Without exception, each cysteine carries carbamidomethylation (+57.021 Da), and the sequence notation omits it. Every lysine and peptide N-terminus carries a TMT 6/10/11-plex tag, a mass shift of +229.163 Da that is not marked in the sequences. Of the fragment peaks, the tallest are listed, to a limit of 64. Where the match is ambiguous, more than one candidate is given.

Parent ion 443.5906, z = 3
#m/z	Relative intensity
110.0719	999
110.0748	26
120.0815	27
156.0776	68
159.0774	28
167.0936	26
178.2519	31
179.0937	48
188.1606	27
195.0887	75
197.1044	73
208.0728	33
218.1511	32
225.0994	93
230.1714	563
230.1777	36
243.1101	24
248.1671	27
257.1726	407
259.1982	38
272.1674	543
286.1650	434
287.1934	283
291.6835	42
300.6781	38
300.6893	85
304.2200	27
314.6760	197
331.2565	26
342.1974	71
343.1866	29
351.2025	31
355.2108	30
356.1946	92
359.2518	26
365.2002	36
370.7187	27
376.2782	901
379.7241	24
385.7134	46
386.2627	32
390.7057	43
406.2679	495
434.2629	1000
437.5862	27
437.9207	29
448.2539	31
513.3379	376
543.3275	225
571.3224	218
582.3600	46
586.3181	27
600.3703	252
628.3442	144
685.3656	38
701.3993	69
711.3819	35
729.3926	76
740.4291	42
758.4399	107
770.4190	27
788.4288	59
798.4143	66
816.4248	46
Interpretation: GFHGTSHK
Est. probability: 99%
Not ruled out: none in contention
Modifications: only the fixed ones; Formula: C54[13C]8H95N15[15N]2O15; Matched intensity: 85%; Bond coverage: 7 of 7; Protein match: Acetate kinase (ackA, B8FRT2); Location: 178-185; Cleavage: one end was not made by the enzyme; Stretches of unproven order: none
Peaks accounted for: imm. H 110.0719; imm. F 120.0815; int GT 159.0774; int HG-CO 167.0936; int HG 195.0887; int SH-CO 197.1044; int SH 225.0994; cleaved tag 230.1714; y2²⁺ 257.1726; a1 259.1982; b3²⁺ 286.1650; b1 287.1934; y3-H2O²⁺ 291.6835; y3²⁺ 300.6893; b4²⁺ 314.6760; b5-H2O²⁺ 356.1946; y1-NH3 359.2518; b5²⁺ 365.2002; y5-H2O²⁺ 370.7187; y1 376.2782; y5²⁺ 379.7241; a2 406.2679; b2 434.2629; precursor-H2O³⁺ 437.5862; precursor-H2O³⁺+i 437.9207; y6²⁺ 448.2539; y2 513.3379; a3 543.3275; b3 571.3224; y3-H2O 582.3600; y3 600.3703; b4 628.3442; a5 701.3993; b5-H2O 711.3819; b5 729.3926; y5-H2O 740.4291; y5 758.4399; a6 788.4288; b6-H2O 798.4143; b6 816.4248

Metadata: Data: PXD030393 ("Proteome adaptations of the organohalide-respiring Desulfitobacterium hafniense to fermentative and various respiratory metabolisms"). Sampled organism(s): Desulfitobacterium hafniense DCB-2. Recorded for this sample: strain: DCB-2; material: cells; extract: OFF-Gel peptide fraction; fraction: 12. The enzyme used for digestion was trypsin. Instrument: Orbitrap Fusion Lumos (fragmentation by HCD).